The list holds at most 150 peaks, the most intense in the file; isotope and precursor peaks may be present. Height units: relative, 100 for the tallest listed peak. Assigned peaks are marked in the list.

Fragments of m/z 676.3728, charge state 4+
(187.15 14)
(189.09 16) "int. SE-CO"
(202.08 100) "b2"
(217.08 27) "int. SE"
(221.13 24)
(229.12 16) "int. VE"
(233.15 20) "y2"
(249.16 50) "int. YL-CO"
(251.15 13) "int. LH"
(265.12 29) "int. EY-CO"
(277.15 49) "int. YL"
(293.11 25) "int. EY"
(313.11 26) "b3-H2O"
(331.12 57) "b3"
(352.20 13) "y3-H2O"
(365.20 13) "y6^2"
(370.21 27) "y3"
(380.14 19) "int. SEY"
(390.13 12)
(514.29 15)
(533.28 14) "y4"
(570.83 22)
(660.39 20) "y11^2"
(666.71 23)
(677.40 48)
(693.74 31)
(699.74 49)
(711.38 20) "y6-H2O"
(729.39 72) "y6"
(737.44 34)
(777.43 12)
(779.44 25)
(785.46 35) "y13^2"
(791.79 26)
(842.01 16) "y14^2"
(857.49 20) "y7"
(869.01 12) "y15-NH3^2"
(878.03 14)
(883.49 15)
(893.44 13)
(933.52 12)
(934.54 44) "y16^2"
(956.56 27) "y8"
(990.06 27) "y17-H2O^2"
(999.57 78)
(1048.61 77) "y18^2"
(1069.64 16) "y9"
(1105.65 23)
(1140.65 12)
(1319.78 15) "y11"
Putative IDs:
1. NSEYLVENALHLHLIVKPVYHTL, firm
PTMs: none | Molecular formula: C126H196N32O34 | Monoisotopic mass: 2701.4592 Da | Bonds covered: 14 of 22 | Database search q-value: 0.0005 | From protein: BTB/POZ domain-containing protein 17 (Btbd17, Q9DB72) | Residues: 451-473 | Taxon: Mus musculus | Cleavage: one end was not made by the enzyme | Order taken from the database: N1-S2, Y4-L5, V6-E7, N8-A9, H11-L12, H13-L14, P18-V19, T22-L23

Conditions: Organism(s): Mus musculus. Sample details: material: brain. Peptides were produced with trypsin as the protease. Instrument used: Q Exactive.